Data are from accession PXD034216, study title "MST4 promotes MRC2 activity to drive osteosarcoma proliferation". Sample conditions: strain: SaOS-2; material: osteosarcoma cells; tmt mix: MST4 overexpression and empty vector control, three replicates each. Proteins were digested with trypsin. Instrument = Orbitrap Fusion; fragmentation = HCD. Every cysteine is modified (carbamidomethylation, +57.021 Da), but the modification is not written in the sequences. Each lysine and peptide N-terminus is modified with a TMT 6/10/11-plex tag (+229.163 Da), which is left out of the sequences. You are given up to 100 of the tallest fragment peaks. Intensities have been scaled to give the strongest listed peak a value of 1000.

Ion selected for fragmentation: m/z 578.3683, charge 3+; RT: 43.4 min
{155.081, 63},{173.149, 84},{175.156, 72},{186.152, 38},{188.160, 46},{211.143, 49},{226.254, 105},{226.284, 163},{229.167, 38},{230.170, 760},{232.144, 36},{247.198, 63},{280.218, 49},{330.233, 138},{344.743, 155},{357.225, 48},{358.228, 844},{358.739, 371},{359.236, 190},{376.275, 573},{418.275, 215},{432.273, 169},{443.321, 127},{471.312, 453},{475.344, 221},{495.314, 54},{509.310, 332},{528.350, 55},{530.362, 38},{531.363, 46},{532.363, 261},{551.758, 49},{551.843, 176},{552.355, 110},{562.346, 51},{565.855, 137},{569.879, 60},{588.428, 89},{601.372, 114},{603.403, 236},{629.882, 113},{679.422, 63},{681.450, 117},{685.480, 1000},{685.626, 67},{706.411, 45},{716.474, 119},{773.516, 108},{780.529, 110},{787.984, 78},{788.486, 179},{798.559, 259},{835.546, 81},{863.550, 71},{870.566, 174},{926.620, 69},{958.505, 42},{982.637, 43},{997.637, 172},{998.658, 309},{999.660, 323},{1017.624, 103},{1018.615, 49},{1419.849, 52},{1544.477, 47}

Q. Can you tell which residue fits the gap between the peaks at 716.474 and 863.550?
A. The distance between the peaks is 147.076, which fits the residue mass of phenylalanine (F), 147.068.

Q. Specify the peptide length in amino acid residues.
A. Its length is 10 residues.

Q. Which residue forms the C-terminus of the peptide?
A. Lysine [K].

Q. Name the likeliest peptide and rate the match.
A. KEFPGLAGVK
Probability correct: 99%

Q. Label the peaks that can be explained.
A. 230.170 whole tag, 358.739 b2(2+), 376.275 y1, 432.273 b3(2+), 475.344 y2, 509.310 b5(2+), 532.363 y3, 565.855 b6(2+), 601.372 b7(2+), 603.403 y4, 629.882 b8(2+), 679.422 b9(2+), 716.474 b2, 773.516 y6, 835.546 a3, 863.550 b3, 870.566 y7, 1017.624 b5

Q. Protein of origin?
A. Thioredoxin domain-containing protein 5 (TXNDC5, Q8NBS9), residues 366 to 375.

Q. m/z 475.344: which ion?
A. Ion y2 is the peak at m/z 475.344: the last 2 residues (VK), charge 1+.

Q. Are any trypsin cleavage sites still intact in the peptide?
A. 1, C-terminal to K1.

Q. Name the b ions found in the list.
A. b2, b3, b5, b6, b7, b8 and b9.